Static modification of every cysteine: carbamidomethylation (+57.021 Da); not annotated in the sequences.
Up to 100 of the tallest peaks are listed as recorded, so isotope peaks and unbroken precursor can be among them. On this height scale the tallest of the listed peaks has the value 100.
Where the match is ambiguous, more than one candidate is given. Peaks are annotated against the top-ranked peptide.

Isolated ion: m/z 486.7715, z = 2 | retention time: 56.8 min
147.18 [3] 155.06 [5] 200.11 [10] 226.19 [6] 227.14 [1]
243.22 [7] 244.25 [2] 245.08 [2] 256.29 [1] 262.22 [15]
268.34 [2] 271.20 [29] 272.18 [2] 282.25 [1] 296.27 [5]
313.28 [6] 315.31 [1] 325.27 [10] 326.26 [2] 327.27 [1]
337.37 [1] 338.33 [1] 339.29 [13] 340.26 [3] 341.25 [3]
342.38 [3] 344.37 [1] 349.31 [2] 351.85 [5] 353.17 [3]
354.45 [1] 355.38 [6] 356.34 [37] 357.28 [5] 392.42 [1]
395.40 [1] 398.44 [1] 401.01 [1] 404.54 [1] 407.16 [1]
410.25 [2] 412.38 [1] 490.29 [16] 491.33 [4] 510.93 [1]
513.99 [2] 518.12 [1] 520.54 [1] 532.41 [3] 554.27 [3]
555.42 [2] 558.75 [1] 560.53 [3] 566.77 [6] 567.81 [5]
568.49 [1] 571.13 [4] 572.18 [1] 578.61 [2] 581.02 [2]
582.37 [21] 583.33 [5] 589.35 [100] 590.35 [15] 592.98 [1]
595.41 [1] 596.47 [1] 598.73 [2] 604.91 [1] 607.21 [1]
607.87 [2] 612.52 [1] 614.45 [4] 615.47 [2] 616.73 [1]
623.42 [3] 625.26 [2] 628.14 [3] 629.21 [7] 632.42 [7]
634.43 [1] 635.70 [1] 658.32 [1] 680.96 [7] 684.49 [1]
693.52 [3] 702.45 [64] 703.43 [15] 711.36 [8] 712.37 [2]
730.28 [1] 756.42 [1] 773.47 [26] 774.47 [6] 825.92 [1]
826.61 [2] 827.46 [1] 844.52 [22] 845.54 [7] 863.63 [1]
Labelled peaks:
147.18,y1 +K
262.22,y2 +D
490.29,y4 +VE
589.35,y5 +V
702.45,y6 +L
773.47,y7 +A
844.52,y8 +A
200.11,b3 +GAA
271.20,b4 +A
582.37,b7 +LVV
711.36,b8 +E
693.52,b8-H2O
243.22,a4
491.33,y4 M+1
583.33,b7 M+1
590.35,y5 M+1
703.43,y6 M+1
712.37,b8 M+1
774.47,y7 M+1
845.54,y8 M+1
Candidate peptides:
1) GAAALVVEDK (99%)
Mods: none
Elemental formula: C42H73N11O15
Monoisotopic mass: 971.5288 Da
Share of listed intensity explained: 61%
Backbone bonds with an ion: 8 of 9
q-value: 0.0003
Organism: Bdellovibrio bacteriovorus
Measured neutral mass: 971.528 Da
Order not shown by the fragments: G1-A2

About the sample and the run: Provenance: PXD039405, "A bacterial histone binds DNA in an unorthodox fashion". Conditions of this sample: organism: Bdellovibrio bacteriovorus; material: cells; extract: sucrose gradient top fraction (soluble cytosolic proteins); method: LTQ Orbitrap Velos, CID, 120 min stepped gradient. The proteins underwent trypsin digestion. The peptide ions were fragmented by CID. Fragment masses are of low resolution, good to about 0.5 m/z.